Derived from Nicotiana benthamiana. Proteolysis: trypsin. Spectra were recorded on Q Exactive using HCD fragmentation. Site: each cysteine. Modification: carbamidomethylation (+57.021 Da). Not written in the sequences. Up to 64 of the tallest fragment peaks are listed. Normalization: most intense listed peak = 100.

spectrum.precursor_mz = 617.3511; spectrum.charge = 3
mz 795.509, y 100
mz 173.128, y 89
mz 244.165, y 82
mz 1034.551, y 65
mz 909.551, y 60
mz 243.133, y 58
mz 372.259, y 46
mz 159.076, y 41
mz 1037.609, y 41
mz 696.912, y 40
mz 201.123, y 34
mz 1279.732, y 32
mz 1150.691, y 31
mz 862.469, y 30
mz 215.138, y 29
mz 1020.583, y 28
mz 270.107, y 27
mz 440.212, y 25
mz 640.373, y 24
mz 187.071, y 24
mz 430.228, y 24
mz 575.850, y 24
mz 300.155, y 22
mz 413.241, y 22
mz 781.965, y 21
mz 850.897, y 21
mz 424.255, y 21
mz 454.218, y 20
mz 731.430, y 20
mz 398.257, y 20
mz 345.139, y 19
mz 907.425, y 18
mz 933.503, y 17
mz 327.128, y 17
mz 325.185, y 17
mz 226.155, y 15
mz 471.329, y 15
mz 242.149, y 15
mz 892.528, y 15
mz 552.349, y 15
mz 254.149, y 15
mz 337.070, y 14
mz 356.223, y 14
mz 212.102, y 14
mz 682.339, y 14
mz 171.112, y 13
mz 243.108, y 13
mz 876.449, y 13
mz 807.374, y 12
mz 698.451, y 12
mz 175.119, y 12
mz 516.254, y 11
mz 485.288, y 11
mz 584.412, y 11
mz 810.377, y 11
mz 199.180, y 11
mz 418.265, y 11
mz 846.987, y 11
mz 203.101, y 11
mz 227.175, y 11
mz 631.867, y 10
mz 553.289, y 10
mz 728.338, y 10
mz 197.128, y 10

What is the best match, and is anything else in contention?
GTEGIIEIQNPNLVKPK
Posterior probability: 99%

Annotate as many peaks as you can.
795.509 → y7
244.165 → y2
909.551 → y8
243.133 → int. IE
372.259 → y3
159.076 → b2
1037.609 → y9
696.912 → y12²⁺
1279.732 → y11
1150.691 → y10
215.138 → int. IE-CO
1020.583 → y9-NH3
270.107 → b3-H2O
440.212 → b5-H2O
640.373 → y11²⁺
187.071 → int. EG
575.850 → y10²⁺
300.155 → int. EGI
413.241 → int. EGII
781.965 → y14²⁺
424.255 → int. PNLV
398.257 → y7²⁺
345.139 → b4
327.128 → b4-H2O
325.185 → int. PNL
226.155 → y2-H2O
471.329 → y4
242.149 → int. IQ
892.528 → y8-NH3
552.349 → int. PNLVK
212.102 → int. NP
682.339 → b7-H2O
171.112 → int. GI
243.108 → int. QN
698.451 → y6
584.412 → y5
199.180 → int. II-CO
227.175 → int. II